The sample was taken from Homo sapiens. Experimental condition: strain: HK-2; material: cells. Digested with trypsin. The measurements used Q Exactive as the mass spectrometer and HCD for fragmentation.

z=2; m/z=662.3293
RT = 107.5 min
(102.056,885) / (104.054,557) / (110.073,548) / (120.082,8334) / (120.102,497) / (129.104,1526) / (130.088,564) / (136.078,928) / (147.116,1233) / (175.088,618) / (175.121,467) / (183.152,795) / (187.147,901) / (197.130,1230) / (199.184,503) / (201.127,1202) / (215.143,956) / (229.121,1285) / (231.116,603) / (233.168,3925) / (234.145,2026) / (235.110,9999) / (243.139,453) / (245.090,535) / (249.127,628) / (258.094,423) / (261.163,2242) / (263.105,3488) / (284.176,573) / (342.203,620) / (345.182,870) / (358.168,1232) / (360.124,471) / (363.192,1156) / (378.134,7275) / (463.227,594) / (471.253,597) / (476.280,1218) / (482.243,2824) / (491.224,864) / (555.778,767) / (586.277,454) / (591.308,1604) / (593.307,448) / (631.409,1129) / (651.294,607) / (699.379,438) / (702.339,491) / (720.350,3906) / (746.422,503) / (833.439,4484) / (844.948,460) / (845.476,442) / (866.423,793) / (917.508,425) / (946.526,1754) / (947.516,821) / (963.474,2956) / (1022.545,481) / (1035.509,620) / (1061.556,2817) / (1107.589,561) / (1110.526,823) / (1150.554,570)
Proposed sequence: DFDLLEDIESK, probability 99%
PTMs: none
Formula: C58H90N12O23
Explained intensity: 66%
From protein: X-ray repair cross-complementing protein 5 (XRCC5, P13010)
Species: Homo sapiens
Order taken from the database: D1-F2
Fragment matches: 147.116 y1 | 234.145 y2 | 363.192 y3 | 476.280 y4 | 591.308 y5 | 720.350 y6 | 833.439 y7 | 946.526 y8 | 1061.556 y9 | 263.105 b2 | 378.134 b3 | 491.224 b4 | 129.104 y1-H2O | 130.088 y1-NH3 | 345.182 y3-H2O | 702.339 y6-H2O | 245.090 b2-H2O | 360.124 b3-H2O | 235.110 a2 | 463.227 a4 | 201.127 internal DL-CO | 215.143 internal LE-CO | 229.121 internal DL | 243.139 internal LE | 358.168 internal LED | 471.253 internal DLLE | 102.056 imm(E) | 120.082 imm(F)